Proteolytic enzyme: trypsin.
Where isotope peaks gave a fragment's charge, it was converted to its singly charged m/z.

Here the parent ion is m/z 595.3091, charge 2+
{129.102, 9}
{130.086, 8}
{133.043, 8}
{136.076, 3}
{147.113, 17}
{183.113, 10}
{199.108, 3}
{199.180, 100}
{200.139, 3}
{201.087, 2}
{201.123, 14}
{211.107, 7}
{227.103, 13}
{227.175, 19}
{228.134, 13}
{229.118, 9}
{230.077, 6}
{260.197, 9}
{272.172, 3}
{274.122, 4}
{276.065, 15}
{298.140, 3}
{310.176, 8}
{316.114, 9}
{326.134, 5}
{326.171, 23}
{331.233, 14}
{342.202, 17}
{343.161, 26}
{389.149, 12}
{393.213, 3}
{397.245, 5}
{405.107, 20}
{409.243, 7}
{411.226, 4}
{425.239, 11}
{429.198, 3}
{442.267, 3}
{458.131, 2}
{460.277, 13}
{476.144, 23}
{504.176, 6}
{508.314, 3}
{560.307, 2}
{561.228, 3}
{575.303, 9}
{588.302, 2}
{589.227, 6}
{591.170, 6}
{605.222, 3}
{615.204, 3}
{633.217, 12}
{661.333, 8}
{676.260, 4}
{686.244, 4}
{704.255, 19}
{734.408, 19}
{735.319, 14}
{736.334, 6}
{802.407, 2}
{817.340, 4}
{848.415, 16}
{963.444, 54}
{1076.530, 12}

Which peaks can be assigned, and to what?
147.11 [y1]; 260.20 [y2]; 331.23 [y3]; 460.28 [y4]; 575.30 [y5]; 848.42 [y7]; 963.44 [y8]; 1076.53 [y9]; 227.18 [b2]; 342.20 [b3]; 129.10 [y1-H2O]; 130.09 [y1-NH3]; 442.27 [y4-H2O]; 199.18 [a2]; 201.09 [int EA]; 201.12 [int ID-CO]; 229.12 [int ID]; 274.12 [int IC[+57.0215]]; 276.07 [int C[+57.0215]D]; 316.11 [int DEA]; 389.15 [int DIC[+57.0215]]; 405.11 [int C[+57.0215]DE]; 429.20 [int DEAI]; 476.14 [int C[+57.0215]DEA]; 504.18 [int DIC[+57.0215]D]; 133.04 [immonium C(cam)]

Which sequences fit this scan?
IIDIC[+57.0215]DEAIK (prob. 99%)

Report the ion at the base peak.
The peak at m/z 199.180 comes from a2, that is, the first 2 residues (II), charge 1+, minus CO.

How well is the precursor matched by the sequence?
Against the calculated m/z of 595.3103, the error is -2.0 ppm.